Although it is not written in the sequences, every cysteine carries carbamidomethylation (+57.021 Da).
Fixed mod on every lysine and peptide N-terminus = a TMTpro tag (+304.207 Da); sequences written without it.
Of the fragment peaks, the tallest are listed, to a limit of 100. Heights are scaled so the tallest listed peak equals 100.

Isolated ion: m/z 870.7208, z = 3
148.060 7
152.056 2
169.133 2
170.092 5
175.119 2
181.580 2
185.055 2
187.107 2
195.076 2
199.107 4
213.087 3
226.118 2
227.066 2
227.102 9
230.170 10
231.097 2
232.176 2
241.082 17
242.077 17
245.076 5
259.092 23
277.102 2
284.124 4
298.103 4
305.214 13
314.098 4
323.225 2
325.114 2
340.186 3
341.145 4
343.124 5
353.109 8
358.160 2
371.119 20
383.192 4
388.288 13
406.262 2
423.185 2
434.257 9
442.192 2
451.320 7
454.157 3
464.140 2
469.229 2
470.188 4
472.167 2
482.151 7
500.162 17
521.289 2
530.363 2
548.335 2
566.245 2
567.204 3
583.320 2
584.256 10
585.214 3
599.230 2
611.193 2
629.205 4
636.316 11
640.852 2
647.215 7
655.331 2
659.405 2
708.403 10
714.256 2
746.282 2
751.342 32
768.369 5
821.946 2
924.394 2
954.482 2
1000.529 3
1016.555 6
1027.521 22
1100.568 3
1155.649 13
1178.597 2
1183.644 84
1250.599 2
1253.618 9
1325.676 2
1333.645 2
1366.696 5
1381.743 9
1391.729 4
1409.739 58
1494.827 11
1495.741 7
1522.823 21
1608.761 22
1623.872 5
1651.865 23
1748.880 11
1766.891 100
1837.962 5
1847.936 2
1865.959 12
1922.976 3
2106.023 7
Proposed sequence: ESDDKPEIEDVGS[Phospho]DEEE [almost certain, 99%]
Mods: phosphorylation on S13 | Elemental formula: C92[13C]14H167N20[15N]4O49P | Calculated mass: 2609.1402 Da | Precursor error: +0.1 ppm | Backbone bonds with an ion: 14 of 16 | Source protein: Heat shock protein HSP 90-alpha (Hsp90aa1, P07901) | Observed mass: 2609.141 Da
Fragment ions:
mz,ion
148.060,y1
199.107,int. PE-CO
227.066,int. ED-H2O
227.102,int. PE
245.076,int. ED
259.092,y2-H2O
277.102,y2
305.214,cleaved tag
340.186,int. PEI
358.160,int. IED
406.262,a1
434.257,b1
469.229,int. PEIE
521.289,b2
530.363,int. KP
548.335,int. DK
583.320,b5-H2O++
584.256,int. PEIED
636.316,b3
640.852,b6++
647.215,y6-H3PO4
659.405,int. KPE
746.282,y7-H3PO4
751.342,b4
1155.649,a5
1183.644,b5
1381.743,a7
1391.729,b7-H2O
1409.739,b7
1494.827,a8
1522.823,b8
1623.872,a9
1651.865,b9
1748.880,b10-H2O
1766.891,b10
1837.962,a11
1847.936,b11-H2O
1865.959,b11
1922.976,b12

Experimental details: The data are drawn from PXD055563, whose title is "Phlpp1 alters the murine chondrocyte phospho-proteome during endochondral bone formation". The origin of the sample is Mus musculus. Sample details: material: chondrocytes; extract: phosphopeptide enriched (Fe-NTA); fraction: 12. Digestion enzyme: trypsin. Instrument for these spectra: Orbitrap Fusion Lumos.